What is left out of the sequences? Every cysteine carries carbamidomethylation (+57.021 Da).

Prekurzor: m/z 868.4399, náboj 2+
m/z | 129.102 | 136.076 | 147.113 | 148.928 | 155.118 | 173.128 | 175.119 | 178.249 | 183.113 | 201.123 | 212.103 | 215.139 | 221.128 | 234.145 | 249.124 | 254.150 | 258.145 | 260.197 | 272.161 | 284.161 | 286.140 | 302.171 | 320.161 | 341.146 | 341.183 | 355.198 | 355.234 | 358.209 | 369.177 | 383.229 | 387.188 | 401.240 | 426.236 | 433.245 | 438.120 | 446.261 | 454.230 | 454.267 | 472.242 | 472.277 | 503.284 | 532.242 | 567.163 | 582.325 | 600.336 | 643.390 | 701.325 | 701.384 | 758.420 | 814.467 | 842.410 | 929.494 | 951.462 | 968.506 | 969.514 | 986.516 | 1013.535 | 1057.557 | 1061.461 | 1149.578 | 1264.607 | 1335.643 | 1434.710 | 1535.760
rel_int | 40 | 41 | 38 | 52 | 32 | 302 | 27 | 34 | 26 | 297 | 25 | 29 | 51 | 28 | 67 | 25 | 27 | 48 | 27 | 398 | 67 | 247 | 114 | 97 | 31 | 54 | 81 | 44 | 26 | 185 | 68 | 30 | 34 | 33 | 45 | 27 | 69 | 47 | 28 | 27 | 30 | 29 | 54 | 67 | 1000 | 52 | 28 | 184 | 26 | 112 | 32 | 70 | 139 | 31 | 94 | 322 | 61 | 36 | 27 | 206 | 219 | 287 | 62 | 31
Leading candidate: SLTVADYGDLTPGGELK
Confidence: almost certain, 99%
Also possible: none
Mods: none
Chemical formula: C76H122N18O28
Calculated monoisotopic mass: 1734.8676 Da
Error: -1.4 ppm
Bonds covered: 14 of 16
Precursor neutral mass: 1734.865 Da
Peak assignments: 129.102 -> y(1)-H2O | 136.076 -> imm. Y | 147.113 -> y(1) | 173.128 -> a(2) | 183.113 -> b(2)-H2O | 201.123 -> b(2) | 212.103 -> int. PGG | 215.139 -> int. LT | 254.150 -> int. TVA-H2O | 260.197 -> y(2) | 272.161 -> int. TVA | 284.161 -> b(3)-H2O | 286.140 -> int. VAD | 302.171 -> b(3) | 341.146 -> int. PGGE | 383.229 -> b(4)-H2O | 387.188 -> int. TVAD | 401.240 -> b(4) | 446.261 -> y(4) | 454.230 -> int. PGGEL | 454.267 -> b(5)-H2O | 472.277 -> b(5) | 503.284 -> y(5) | 582.325 -> y(6)-H2O | 600.336 -> y(6) | 701.384 -> y(7) | 814.467 -> y(8) | 929.494 -> y(9) | 968.506 -> y(10)-H2O | 986.516 -> y(10) | 1149.578 -> y(11) | 1264.607 -> y(12) | 1335.643 -> y(13) | 1434.710 -> y(14) | 1535.760 -> y(15)

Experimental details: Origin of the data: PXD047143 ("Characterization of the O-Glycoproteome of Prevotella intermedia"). The sample derives from Prevotella intermedia ATCC 25611 = DSM 20706. The sample: strain: ATCC 25611. enzyme=trypsin. MS instrument: Orbitrap Fusion Lumos.